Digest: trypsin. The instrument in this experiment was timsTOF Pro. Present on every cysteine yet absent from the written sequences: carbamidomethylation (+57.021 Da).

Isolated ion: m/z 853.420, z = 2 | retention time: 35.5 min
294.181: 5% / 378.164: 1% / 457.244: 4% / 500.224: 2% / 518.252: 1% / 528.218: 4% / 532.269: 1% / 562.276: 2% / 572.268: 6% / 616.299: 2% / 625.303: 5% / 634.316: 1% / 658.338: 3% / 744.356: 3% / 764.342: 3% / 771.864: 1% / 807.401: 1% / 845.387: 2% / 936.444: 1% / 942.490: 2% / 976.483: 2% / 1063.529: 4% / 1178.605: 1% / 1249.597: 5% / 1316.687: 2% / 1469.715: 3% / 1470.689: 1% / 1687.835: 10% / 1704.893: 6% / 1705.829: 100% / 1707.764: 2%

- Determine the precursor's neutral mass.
  With 1.00728 as the proton mass, (m/z − 1.00728) × 2 = 1704.825 Da.

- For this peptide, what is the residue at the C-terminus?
  Lysine [K].

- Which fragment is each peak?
  294.181 is y2 | 378.164 is int. VDY | 457.244 is y3 | 500.224 is a5 | 518.252 is b10^2+ | 528.218 is b5 | 572.268 is y4 | 616.299 is b12-H2O^2+ | 625.303 is b12^2+ | 658.338 is y11^2+ | 744.356 is y13^2+ | 764.342 is b7 | 936.444 is b9 | 942.490 is y8 | 1178.605 is y10 | 1249.597 is b12 | 1469.715 is y13-H2O | 1470.689 is y13-NH3 | 1705.829 is prec

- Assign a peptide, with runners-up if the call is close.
    AFGDHHVTAVVDYFK - firm

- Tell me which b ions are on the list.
  b5, b7, b9, b10 and b12.

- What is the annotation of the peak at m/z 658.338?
  The peak at m/z 658.338 comes from y11^2+, that is, the last 11 residues (HHVTAVVDYFK), charge 2+.

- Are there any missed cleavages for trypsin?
  No site was missed.